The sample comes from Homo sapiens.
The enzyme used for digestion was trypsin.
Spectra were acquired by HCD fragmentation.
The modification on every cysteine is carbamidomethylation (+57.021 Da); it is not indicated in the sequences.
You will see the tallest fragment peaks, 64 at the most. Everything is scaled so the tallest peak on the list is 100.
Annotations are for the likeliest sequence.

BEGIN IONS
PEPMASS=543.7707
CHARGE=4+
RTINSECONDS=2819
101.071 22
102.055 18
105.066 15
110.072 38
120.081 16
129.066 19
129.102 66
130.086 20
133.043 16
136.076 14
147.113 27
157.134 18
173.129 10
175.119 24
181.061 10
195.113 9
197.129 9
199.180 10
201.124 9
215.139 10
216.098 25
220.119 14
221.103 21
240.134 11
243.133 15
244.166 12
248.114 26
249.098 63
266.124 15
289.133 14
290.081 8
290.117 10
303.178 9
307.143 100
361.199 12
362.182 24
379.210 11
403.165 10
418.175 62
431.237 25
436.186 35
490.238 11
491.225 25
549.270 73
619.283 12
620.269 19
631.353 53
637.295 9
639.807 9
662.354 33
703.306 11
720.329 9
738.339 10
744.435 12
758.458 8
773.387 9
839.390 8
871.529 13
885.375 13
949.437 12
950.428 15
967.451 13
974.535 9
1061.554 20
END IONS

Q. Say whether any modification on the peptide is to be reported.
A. No, none.

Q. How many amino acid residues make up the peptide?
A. 18 residues.

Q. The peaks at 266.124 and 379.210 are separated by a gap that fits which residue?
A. The gap is 113.086, which matches leucine or isoleucine (L/I), residue mass 113.084.

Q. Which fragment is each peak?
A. y1 +K (147.113), y2 +C (307.143), y3 +E (436.186), y4 +L (549.270), y5 +L (662.354), b2 +QH (266.124), b3 +L (379.210), b5 +EE (637.295), b6 +T (738.339), b7 +T (839.390), b8 +Q (967.451), y1-18 (129.102), y1-17 (130.086), y2-18 (289.133), y2-17 (290.117), y3-18 (418.175), y6-17 (773.387), b2-18 (248.114), b2-17 (249.098), b3-18 (361.199), b3-17 (362.182), b4-18 (490.238), b4-17 (491.225), b5-18 (619.283), b5-17 (620.269), b6-18 (720.329), b8-18 (949.437), b8-17 (950.428), b11-17(2+) (639.807), a1 (101.071), internal LE-28 (215.139), internal SQ (216.098), internal LE (243.133), internal EC (290.081), internal LEC (403.165), E immonium (102.055), H immonium (110.072), C(cam) immonium (133.043)

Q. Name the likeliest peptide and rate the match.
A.
1. QHLEETTQKAESQLLECK - high, 99%